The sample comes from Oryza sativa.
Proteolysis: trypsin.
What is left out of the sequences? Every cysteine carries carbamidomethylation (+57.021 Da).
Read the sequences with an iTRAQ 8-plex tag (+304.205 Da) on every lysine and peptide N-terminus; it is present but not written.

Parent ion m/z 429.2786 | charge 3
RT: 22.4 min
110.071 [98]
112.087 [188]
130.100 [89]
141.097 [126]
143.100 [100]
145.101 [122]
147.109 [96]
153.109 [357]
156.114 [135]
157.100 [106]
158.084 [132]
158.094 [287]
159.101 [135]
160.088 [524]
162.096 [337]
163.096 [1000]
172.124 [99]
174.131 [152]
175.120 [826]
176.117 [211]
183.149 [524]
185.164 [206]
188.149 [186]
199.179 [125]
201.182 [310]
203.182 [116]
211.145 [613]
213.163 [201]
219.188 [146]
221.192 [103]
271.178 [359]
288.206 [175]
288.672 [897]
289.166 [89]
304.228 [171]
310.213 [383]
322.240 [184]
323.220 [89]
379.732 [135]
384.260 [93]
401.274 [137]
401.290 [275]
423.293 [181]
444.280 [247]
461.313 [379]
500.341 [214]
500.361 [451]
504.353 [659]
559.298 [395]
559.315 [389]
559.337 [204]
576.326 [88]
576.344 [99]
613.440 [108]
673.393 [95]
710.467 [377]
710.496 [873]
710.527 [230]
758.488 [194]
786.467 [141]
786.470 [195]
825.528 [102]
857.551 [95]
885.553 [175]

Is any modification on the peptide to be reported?
The answer is no.

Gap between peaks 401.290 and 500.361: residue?
The residue mass of valine (V) is 99.068, which matches the gap of 99.071.

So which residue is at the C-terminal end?
Arginine, written R.

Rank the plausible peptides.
{"RDPIVILR": "confident, 99%"}

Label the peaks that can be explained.
ion	m/z
imm R-NH3	112.087
y1-NH3	158.094
y1	175.120
y2-NH3	271.178
y2	288.206
b2²⁺	288.672
int. PIV	310.213
y3-NH3	384.260
y3	401.290
b1	461.313
y4	500.361
b2-NH3	559.315
b2	576.344
y5	613.440
b3	673.393
y6	710.496
a4	758.488
b4	786.470
y7	825.528
a5	857.551
b5	885.553

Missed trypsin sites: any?
After R1; 1 in total.